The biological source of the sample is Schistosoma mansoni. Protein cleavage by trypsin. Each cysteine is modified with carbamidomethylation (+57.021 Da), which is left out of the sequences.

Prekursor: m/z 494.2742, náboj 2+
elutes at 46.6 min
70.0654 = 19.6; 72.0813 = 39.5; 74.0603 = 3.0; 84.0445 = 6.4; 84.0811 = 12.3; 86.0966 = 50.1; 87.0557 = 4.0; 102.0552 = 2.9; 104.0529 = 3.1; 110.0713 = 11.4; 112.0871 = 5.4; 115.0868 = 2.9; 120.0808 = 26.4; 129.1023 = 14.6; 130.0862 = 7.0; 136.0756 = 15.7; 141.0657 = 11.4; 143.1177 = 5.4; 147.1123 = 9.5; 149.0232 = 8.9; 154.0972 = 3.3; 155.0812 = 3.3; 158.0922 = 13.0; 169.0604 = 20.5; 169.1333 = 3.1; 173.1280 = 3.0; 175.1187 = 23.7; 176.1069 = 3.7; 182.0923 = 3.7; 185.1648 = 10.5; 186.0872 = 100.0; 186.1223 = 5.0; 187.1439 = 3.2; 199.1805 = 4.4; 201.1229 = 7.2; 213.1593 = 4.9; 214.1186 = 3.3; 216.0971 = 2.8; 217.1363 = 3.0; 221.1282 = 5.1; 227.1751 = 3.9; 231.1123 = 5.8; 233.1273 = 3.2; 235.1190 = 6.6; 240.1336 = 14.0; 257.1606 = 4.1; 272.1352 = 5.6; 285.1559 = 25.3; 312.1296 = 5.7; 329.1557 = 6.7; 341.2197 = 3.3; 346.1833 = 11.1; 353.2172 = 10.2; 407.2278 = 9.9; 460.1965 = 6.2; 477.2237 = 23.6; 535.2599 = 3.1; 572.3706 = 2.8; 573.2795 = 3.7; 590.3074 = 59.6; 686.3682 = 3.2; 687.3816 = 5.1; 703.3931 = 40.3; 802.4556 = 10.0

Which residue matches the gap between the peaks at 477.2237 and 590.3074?
The difference is 113.0837, which corresponds to leucine or isoleucine (L/I), residue mass 113.0841.

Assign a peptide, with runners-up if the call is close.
{"ANVILMGNR": "99%"}

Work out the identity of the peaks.
y1 +R = 175.1187, y3 +GN = 346.1833, y4 +M = 477.2237, y5 +L = 590.3074, y6 +I = 703.3931, y7 +V = 802.4556, b2 +AN = 186.0872, b3 +V = 285.1559, y2-17 = 272.1352, y3-17 = 329.1557, y4-17 = 460.1965, y5-17 = 573.2795, y6-17 = 686.3682, b2-17 = 169.0604, a2 = 158.0922, a3 = 257.1606, int. VI-28 = 185.1648, int. NV-28 = 186.1223, int. IL-28 = 199.1805, int. VI = 213.1593, int. NV = 214.1186, int. IL = 227.1751, imm V = 72.0813, imm L/I = 86.0966, imm N = 87.0557, imm M = 104.0529, imm R-17 = 112.0871

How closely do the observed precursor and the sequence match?
Calculation gives m/z 494.2738, hence an error of +0.7 ppm.

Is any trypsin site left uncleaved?
No.

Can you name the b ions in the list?
b2 and b3.